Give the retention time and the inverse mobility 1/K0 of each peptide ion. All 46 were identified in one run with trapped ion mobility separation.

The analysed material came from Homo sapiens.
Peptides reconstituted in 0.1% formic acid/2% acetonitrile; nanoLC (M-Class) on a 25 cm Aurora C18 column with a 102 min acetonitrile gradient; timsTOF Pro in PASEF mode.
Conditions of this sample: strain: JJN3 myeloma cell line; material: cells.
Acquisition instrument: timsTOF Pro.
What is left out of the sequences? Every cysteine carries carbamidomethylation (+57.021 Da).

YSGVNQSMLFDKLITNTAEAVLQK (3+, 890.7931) RT 109.7 min; 1/K0 = 1.109
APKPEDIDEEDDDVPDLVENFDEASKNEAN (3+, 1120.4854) RT 94.2 min; 1/K0 = 1.096
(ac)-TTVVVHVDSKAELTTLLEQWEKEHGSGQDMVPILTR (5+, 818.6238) RT 106.6 min; 1/K0 = 0.991
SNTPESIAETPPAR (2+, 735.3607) RT 47.9 min; 1/K0 = 0.956
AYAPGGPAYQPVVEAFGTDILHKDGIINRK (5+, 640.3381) RT 94.5 min; 1/K0 = 0.931
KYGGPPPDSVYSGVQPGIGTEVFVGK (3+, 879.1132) RT 85.7 min; 1/K0 = 0.954
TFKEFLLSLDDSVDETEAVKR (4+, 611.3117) RT 96.4 min; 1/K0 = 0.881
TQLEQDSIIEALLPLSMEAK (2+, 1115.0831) RT 112.3 min; 1/K0 = 1.208
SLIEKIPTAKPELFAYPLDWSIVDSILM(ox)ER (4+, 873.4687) RT 114.1 min; 1/K0 = 1.089
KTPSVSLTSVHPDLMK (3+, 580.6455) RT 63.4 min; 1/K0 = 0.875
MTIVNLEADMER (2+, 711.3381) RT 86.4 min; 1/K0 = 0.959
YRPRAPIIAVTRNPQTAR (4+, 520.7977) RT 44.9 min; 1/K0 = 0.824
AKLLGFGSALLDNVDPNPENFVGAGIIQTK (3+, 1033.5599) RT 108.2 min; 1/K0 = 1.067
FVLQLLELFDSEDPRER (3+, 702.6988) RT 111.5 min; 1/K0 = 0.934
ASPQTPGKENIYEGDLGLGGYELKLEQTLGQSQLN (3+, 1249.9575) RT 104.2 min; 1/K0 = 1.212
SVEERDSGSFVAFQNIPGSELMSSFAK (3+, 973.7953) RT 103.8 min; 1/K0 = 1.017
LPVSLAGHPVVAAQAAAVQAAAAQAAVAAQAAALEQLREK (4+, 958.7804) RT 108.7 min; 1/K0 = 1.232
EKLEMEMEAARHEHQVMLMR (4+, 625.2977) RT 128.4 min; 1/K0 = 0.875
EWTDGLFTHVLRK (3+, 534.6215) RT 81.7 min; 1/K0 = 0.825
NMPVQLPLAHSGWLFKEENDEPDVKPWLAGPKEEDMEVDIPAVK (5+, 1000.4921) RT 103.2 min; 1/K0 = 1.157
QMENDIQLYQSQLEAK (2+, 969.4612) RT 79.2 min; 1/K0 = 1.118
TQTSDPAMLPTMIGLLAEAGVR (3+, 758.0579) RT 114.0 min; 1/K0 = 1.018
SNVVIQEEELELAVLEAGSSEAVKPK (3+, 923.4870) RT 106.8 min; 1/K0 = 1.160
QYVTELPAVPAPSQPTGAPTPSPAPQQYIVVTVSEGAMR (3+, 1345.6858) RT 103.7 min; 1/K0 = 1.205
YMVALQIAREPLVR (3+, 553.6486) RT 84.6 min; 1/K0 = 0.821
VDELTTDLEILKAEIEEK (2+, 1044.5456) RT 107.3 min; 1/K0 = 1.273
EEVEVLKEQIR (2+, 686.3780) RT 55.3 min; 1/K0 = 0.977
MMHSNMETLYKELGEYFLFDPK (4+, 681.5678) RT 108.4 min; 1/K0 = 0.904
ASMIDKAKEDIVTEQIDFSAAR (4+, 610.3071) RT 88.3 min; 1/K0 = 0.877
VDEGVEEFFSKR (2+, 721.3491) RT 70.9 min; 1/K0 = 1.013
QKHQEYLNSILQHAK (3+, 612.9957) RT 50.2 min; 1/K0 = 0.873
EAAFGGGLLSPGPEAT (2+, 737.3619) RT 90.3 min; 1/K0 = 0.989
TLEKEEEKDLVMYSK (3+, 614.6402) RT 54.8 min; 1/K0 = 0.857
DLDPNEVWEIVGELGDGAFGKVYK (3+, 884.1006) RT 116.6 min; 1/K0 = 1.049
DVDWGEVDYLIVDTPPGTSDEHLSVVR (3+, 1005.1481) RT 105.2 min; 1/K0 = 1.005
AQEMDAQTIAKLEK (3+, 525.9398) RT 58.0 min; 1/K0 = 0.806
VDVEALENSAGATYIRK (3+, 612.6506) RT 74.2 min; 1/K0 = 0.890
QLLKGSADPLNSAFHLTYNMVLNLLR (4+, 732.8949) RT 117.0 min; 1/K0 = 0.854
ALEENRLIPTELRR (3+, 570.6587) RT 61.9 min; 1/K0 = 0.837
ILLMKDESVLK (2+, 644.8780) RT 67.1 min; 1/K0 = 0.947
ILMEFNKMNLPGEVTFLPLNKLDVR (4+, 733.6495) RT 106.1 min; 1/K0 = 0.991
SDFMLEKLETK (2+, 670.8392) RT 67.7 min; 1/K0 = 0.960
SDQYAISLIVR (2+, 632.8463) RT 84.3 min; 1/K0 = 0.932
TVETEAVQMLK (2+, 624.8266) RT 72.0 min; 1/K0 = 0.914
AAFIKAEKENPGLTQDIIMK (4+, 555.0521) RT 70.4 min; 1/K0 = 0.833
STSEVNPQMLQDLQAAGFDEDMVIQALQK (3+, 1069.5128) RT 112.5 min; 1/K0 = 1.144